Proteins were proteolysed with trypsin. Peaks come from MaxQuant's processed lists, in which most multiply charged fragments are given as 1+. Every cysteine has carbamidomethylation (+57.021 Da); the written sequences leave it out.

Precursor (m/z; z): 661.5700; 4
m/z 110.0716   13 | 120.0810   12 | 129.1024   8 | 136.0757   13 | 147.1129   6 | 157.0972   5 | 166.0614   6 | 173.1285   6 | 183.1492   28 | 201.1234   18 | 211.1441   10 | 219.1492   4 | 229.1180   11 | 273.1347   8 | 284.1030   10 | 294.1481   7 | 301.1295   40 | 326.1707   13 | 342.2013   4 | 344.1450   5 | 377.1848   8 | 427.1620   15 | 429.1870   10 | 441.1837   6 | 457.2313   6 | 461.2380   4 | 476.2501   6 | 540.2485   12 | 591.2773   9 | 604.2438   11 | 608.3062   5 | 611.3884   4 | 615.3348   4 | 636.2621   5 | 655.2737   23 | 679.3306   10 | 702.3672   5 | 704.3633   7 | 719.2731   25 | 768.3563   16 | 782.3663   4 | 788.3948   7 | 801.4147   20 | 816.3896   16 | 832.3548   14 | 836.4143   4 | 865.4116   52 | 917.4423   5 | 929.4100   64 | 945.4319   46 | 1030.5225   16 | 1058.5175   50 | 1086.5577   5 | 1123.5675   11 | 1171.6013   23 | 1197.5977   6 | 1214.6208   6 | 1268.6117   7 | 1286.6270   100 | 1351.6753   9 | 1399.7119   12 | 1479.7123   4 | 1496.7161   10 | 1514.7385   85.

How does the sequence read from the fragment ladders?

Precursor m/z 661.5700 at 4+ works out to 2642.251 Da neutral mass.

y series, C-terminal residue first, counted from water plus a proton (19.018):
y1 147.1129: +128.0951 = K
y2 294.1481: +147.0352 = M(+15.99)
y3 441.1837: +147.0356 = M(+15.99)
y4 604.2438: +163.0601 = Y
y5 719.2731: +115.0293 = D
y6 832.3548: +113.0817 = L/I
y7 929.4100: +97.0552 = P
Delta (MH+ - last y): 1713.85 = a gap that this step does not resolve

Reading the b ions from the N-terminus, with a proton (1.007) as the start:
b2 301.1295: +300.1222 = a gap, perhaps H + Y, or N + W
b3 429.1870: +128.0575 = Q
b5 679.3306: +250.1436 = a gap, perhaps H + L/I
b6 816.3896: +137.0590 = H
b7 945.4319: +129.0423 = E
b8 1058.5175: +113.0856 = L/I
b9 1171.6013: +113.0838 = L/I
b10 1286.6270: +115.0257 = D
b11 1399.7119: +113.0849 = L/I
b12 1514.7385: +115.0266 = D

The complement of y 929.4100 lies 200.12 from b 1514.7385: a gap, perhaps L/I + S, or T + V

The steps fix [300.1222]Q[250.1436]HELLDLD[200.12]PLDYM(+15.99)M(+15.99)K, where a mass stands for residues that they leave open. L stands for leucine or isoleucine, which have the same mass.

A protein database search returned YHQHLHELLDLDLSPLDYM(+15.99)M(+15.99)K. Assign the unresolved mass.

YH accounts for the 300.1222 gap (calc. 300.122).
HL accounts for the 250.1436 gap (calc. 250.143).
LS accounts for the 200.12 gap (calc. 200.116).
Whole peptide: calculated 2642.251 Da, measured 2642.251.

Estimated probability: 99%
Annotated peaks: {"1286.6270": "b10", "1514.7385": "b12", "929.4100": "y7", "865.4116": "y7-CH4SO", "1058.5175": "b8", "945.4319": "b7", "301.1295": "b2", "183.1492": "int PL-CO", "719.2731": "y5", "1171.6013": "b9", "655.2737": "y5-CH4SO", "201.1234": "int LS", "1030.5225": "a8", "816.3896": "b6", "768.3563": "y6-CH4SO", "832.3548": "y6", "110.0716": "immonium H", "136.0757": "immonium Y", "326.1707": "int PLD", "1399.7119": "b11", "540.2485": "y4-CH4SO", "229.1180": "int LD", "604.2438": "y4", "429.1870": "b3", "1496.7161": "b12-H2O", "679.3306": "b5", "211.1441": "int PL", "129.1024": "y1-H2O", "377.1848": "y3-CH4SO", "273.1347": "a2", "294.1481": "y2", "788.3948": "a6", "1268.6117": "b10-H2O", "173.1285": "int LS-CO", "147.1129": "y1", "457.2313": "int LDLD", "441.1837": "y3", "344.1450": "int DLD", "917.4423": "a7", "342.2013": "int LLD"}